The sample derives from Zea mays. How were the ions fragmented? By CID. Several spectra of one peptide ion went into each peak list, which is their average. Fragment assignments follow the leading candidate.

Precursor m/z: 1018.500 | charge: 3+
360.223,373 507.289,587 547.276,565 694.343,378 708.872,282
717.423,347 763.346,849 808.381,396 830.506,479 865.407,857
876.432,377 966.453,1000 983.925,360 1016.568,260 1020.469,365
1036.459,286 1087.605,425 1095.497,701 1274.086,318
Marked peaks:
y5 547.276
y6 +F 694.343
y7 +N 808.381
y8 +G 865.407
y9 +T 966.453
y10 +E 1095.497
y21 2+ 983.925
y27 2+ 1274.086
b3 +VFI 360.223
b4 +F 507.289
b6 +PI 717.423
b7 +L 830.506
b9 +DA 1016.568
b10 +A 1087.605
Possible identities: {"VFIFPILDAAGGSGAAGGEDLETGNFDSGLR": "90%"}
Order taken from the database: V1-I3, P5-I6, D8-A9, G11-L21, D27-R31